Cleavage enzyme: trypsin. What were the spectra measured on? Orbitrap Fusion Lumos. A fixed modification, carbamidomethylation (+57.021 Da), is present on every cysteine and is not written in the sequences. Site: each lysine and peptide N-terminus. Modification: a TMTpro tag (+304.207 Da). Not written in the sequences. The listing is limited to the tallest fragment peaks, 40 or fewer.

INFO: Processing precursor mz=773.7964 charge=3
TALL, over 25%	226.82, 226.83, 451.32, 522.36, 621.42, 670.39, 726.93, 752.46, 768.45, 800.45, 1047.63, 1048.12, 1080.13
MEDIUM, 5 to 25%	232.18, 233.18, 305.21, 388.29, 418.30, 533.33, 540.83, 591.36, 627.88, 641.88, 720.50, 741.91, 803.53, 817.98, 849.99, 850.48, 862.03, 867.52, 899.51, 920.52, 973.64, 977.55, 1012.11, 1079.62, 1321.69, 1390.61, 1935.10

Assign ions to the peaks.
305.21 cleaved tag, 418.30 b(1), 451.32 y(1), 522.36 y(2), 533.33 b(2), 540.83 b(4)(2+), 591.36 b(5)(2+), 621.42 y(3), 641.88 b(6)(2+), 670.39 b(7)(2+), 720.50 y(4), 726.93 b(8)(2+), 752.46 prec-CH4SO(3+), 800.45 b(9)(2+), 803.53 y(5)-CH4SO, 849.99 b(10)(2+), 867.52 y(5), 899.51 b(11)(2+), 973.64 y(7)-CH4SO

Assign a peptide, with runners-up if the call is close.
1) LDKDTTGLM[Oxidation]VVAK: 99%

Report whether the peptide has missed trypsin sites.
1: after K3.

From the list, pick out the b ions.
b1, b2, b4, b5, b6, b7, b8, b9, b10 and b11.

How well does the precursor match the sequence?
Theoretical m/z 773.7973; mass error -1.2 ppm.